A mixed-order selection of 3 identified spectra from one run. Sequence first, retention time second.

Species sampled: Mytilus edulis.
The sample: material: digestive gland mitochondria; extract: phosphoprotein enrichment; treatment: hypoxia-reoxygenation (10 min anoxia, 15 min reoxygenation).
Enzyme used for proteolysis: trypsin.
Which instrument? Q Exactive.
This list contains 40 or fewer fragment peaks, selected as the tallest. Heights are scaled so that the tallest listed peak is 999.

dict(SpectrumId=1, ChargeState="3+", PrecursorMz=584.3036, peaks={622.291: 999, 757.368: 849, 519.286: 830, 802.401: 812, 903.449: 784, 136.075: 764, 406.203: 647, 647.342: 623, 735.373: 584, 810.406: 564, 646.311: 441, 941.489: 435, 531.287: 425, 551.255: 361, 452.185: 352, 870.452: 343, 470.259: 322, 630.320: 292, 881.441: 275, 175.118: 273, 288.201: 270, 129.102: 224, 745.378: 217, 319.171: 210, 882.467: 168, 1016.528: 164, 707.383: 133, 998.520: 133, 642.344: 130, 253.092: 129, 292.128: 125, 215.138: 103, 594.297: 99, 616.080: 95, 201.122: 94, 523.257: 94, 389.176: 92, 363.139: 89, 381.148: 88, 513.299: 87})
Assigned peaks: 175.118 [y1] | 215.138 [int. LT] | 253.092 [b2] | 288.201 [y2] | 363.139 [b3-H2O] | 381.148 [b3] | 452.185 [b4] | 523.257 [a5] | 531.287 [y4] | 551.255 [b5] | 594.297 [a6] | 622.291 [b6] | 646.311 [y5] | 707.383 [a7] | 735.373 [b7] | 745.378 [y6] | 802.401 [y7] | 903.449 [y8] | 998.520 [y9-H2O] | 1016.528 [y9]
Interpretation: HDQAVALLTGVDNEIR
Chance of being right: 99%
Not ruled out: none
Probable co-eluting peptide: KLEAAEDIAYQLSGSR (3+, m/z 584.30): 319.171 [y3] | 406.203 [y4] | 513.299 [b5] | 519.286 [y5] | 642.344 [b6] | 647.342 [y6] | 757.368 [b7] | 810.406 [y7] | 870.452 [b8] | 881.441 [y8] | 941.489 [b9]
RT (min): 91.5

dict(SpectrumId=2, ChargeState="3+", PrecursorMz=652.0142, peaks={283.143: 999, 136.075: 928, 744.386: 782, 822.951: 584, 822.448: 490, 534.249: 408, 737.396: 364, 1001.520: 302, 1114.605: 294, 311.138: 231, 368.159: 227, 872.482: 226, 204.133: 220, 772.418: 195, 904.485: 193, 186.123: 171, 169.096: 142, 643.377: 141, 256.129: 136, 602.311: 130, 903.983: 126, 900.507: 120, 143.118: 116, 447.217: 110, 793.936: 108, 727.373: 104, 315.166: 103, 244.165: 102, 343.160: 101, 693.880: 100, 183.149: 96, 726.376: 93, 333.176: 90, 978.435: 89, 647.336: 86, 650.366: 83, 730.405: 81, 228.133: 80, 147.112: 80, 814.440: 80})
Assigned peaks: 136.075 [Imm-Y] | 147.112 [y1] | 186.123 [y2-H2O] | 204.133 [y2] | 283.143 [a2] | 311.138 [b2] | 315.166 [y3-H2O] | 333.176 [y3] | 368.159 [b3] | 447.217 [y4] | 534.249 [y5] | 647.336 [y6] | 650.366 [y11 2+] | 693.880 [y12 2+] | 726.376 [y7-H2O] | 737.396 [y13 2+] | 744.386 [y7] | 793.936 [y14 2+] | 822.448 [y15 2+] | 822.951 [y15 2+ isotope] | 872.482 [y8] | 903.983 [y16 2+] | 904.485 [y16 2+ isotope] | 1001.520 [y9] | 1114.605 [y10]
Interpretation: FYGISSK[Carbamidomethyl]LEKPISNEGK
Chance of being right: 90%
Not ruled out: none
RT (min): 63.0

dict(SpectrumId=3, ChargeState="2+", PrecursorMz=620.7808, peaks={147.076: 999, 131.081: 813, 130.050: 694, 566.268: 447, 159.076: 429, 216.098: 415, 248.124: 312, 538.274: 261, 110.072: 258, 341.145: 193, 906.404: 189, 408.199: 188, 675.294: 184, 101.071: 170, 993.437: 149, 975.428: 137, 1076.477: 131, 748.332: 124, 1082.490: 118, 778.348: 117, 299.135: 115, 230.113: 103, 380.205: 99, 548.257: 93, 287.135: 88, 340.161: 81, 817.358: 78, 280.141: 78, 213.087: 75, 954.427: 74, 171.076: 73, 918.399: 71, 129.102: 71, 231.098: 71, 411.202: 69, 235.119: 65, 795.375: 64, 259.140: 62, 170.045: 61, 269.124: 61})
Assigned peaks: 101.071 [Imm-Q] | 110.072 [Imm-H] | 130.050 [y1-NH3] | 131.081 [a2] | 147.076 [y1] | 159.076 [b2] | 213.087 [int. PD] | 216.098 [b3] | 230.113 [y2-H2O] | 231.098 [y2-NH3] | 235.119 [int. HP] | 248.124 [y2] | 259.140 [a4] | 269.124 [b4-H2O] | 280.141 [int. AAH] | 287.135 [b4] | 340.161 [b5-H2O] | 341.145 [int. PDQ] | 411.202 [b6-H2O] | 538.274 [a7] | 548.257 [b7-H2O] | 566.268 [b7] | 675.294 [y6] | 778.348 [b9] | 906.404 [b10] | 954.427 [y9] | 975.428 [b11-H2O] | 993.437 [b11] | 1076.477 [b12-H2O] | 1082.490 [y11]
Interpretation: SAGAAAHPDQSTQ
Chance of being right: 99%
Not ruled out: none
RT (min): 11.7